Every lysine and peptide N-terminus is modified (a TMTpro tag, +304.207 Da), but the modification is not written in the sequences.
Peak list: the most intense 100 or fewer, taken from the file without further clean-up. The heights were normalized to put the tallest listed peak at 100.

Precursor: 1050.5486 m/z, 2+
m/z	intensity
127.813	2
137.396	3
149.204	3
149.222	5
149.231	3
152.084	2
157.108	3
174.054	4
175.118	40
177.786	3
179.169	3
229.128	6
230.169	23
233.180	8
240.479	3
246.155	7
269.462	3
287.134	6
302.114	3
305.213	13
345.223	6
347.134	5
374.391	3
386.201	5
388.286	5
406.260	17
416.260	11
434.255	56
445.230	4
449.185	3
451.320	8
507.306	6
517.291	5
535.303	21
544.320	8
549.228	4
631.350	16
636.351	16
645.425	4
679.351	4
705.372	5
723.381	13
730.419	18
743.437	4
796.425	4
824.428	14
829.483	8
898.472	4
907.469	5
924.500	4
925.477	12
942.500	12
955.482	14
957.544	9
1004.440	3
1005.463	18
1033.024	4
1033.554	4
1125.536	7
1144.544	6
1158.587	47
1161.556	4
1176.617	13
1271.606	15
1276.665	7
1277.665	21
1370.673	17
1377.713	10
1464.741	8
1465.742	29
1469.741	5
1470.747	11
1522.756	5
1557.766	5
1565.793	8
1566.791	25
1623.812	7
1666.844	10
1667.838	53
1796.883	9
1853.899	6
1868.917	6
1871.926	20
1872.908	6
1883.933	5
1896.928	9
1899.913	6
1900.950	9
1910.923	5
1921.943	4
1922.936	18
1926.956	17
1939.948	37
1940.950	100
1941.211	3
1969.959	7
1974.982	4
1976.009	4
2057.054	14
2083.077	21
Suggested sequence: ETTSTTW[Dioxidation]QVVSQAVAR, 90%
Modified residues: dioxidation on W7
Monoisotopic mass: 2099.0820 Da
Mass error: +0.3 ppm
Bond coverage: 15 of 15
Organism: Mus musculus
Precursor neutral mass: 2099.083 Da
Order not shown by the fragments: none
Assignments: 434.255 = b1, 1158.587 = y10-17, 175.118 = y1, 535.303 = b2, 730.419 = y7, 406.260 = a1, 1370.673 = b9, 636.351 = b3, 631.350 = y6, 1271.606 = b8, 824.428 = b5, 723.381 = b4, 305.213 = tag ion, 925.477 = b6, 416.260 = y4, 1377.713 = y12, 1666.844 = y15, 957.544 = y9, 544.320 = y5, 1464.741 = y13, 829.483 = y8, 1565.793 = y14, 246.155 = y2, 1125.536 = b7-18, 1276.665 = y11, 507.306 = a2, 229.128 = y2-17, 345.223 = y3, 287.134 = int. SQA, 1469.741 = b10, 705.372 = b4-18, 386.201 = int. VSQA, 907.469 = b6-18, 347.134 = int. W[Dioxidation]Q, 517.291 = b2-18, 549.228 = int. TTW[Dioxidation]Q, 157.108 = y1-18

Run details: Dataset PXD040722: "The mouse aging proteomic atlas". The sample under study is from Mus musculus. Experimental condition: strain: C57BL/6J; genotype: wild type; mixed in run: ages 6, 15, 24 and 30 months. Digestion: trypsin. Source instrument: Orbitrap Fusion Lumos.